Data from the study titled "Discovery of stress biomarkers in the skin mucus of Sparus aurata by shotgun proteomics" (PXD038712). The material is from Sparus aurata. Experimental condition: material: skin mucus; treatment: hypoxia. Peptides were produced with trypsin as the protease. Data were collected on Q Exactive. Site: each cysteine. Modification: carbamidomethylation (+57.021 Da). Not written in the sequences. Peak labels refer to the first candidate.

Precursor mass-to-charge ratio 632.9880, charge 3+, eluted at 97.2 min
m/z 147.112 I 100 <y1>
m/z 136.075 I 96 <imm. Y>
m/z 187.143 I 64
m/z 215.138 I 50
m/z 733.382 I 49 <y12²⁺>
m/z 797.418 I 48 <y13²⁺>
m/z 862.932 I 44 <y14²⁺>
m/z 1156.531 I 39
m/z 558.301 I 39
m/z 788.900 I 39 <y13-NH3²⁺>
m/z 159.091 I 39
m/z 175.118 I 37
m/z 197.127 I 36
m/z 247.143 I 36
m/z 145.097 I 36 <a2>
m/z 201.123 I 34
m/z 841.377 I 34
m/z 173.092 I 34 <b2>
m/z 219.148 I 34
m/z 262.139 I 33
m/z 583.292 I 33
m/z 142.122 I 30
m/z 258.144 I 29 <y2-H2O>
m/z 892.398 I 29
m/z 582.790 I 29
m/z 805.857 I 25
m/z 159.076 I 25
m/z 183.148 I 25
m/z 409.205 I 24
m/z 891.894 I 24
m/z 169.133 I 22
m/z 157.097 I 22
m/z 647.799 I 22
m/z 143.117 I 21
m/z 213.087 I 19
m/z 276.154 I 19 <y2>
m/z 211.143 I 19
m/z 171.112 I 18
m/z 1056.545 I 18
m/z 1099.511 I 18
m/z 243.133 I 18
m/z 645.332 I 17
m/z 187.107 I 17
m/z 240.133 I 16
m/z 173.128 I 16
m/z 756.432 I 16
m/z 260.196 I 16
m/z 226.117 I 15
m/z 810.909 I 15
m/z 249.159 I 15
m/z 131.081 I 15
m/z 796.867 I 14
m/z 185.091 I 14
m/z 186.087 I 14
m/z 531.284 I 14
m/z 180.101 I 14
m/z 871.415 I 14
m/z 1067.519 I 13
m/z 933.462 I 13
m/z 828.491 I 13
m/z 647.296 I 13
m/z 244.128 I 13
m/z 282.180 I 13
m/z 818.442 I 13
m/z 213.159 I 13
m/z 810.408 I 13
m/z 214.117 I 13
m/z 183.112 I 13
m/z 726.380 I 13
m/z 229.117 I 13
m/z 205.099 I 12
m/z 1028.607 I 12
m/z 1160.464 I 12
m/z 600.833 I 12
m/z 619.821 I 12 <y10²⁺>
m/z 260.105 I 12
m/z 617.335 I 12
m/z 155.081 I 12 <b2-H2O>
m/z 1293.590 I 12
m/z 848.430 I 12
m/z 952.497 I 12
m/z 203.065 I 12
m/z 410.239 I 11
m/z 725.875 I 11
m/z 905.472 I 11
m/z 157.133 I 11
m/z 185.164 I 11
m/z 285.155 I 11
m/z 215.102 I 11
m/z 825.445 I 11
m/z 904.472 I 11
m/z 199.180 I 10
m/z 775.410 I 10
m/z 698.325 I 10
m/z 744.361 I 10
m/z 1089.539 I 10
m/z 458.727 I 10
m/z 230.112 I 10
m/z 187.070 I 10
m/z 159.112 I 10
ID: ATMQNLNDRLSTYLEK, 90%
Formula: C80H133N23O28S | Theoretical neutral mass: 1895.9411 Da | Precursor error: +0.6 ppm | Intensity explained: 24% | Bonds covered: 6 of 15 | Stretches of unproven order: A1-T2, N5-L6, N7-L14
Probably co-isolated: ITASETHGPMGEYLFDK (3+), giving b2 215.138, y2 262.139, y3 409.205, y7 871.415, y9 1099.511, y10 1156.531, y11 1293.590